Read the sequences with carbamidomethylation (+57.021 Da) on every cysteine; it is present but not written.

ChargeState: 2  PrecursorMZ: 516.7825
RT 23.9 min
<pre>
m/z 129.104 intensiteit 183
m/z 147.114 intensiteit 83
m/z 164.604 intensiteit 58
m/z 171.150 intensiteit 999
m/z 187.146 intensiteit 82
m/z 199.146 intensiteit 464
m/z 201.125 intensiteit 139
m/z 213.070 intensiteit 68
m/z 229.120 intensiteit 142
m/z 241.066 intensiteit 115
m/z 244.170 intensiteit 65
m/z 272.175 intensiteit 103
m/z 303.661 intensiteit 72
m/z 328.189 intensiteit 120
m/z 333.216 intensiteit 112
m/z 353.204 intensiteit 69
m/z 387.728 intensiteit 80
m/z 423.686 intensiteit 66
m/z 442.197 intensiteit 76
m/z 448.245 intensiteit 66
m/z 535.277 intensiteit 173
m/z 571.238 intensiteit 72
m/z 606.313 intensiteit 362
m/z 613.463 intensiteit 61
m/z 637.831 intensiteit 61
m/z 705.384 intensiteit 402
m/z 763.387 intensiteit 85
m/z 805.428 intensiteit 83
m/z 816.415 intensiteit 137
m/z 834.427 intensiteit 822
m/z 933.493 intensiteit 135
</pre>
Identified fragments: 147.114 (y1 +K), 333.216 (y3 +SV), 448.245 (y4 +D), 535.277 (y5 +S), 606.313 (y6 +A), 303.661 (y6^2), 705.384 (y7 +V), 834.427 (y8 +E), 933.493 (y9 +V), 199.146 (b2 +VV), 328.189 (b3 +E), 129.104 (y1-18), 816.415 (y8-18), 171.150 (a2), 201.125 (internal-VE-28), 229.120 (internal-VE)
Possible identities:
1. VVEVASDSVK	99%
Mods: none
Chemical formula: C44H77N11O17
Calculated monoisotopic mass: 1031.5499 Da
Error: +0.5 ppm
Intensity explained: 79%
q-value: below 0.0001
Protein's organism: Trichoplusia ni
Measured neutral mass: 1031.550 Da
Residues the ladder does not order: S8-V9

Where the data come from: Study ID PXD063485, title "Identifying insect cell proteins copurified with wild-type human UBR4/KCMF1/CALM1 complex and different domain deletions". Species of origin: Trichoplusia ni. The enzyme used for digestion was trypsin. Instrument used: Orbitrap Exploris 480. Fragmentation used: HCD.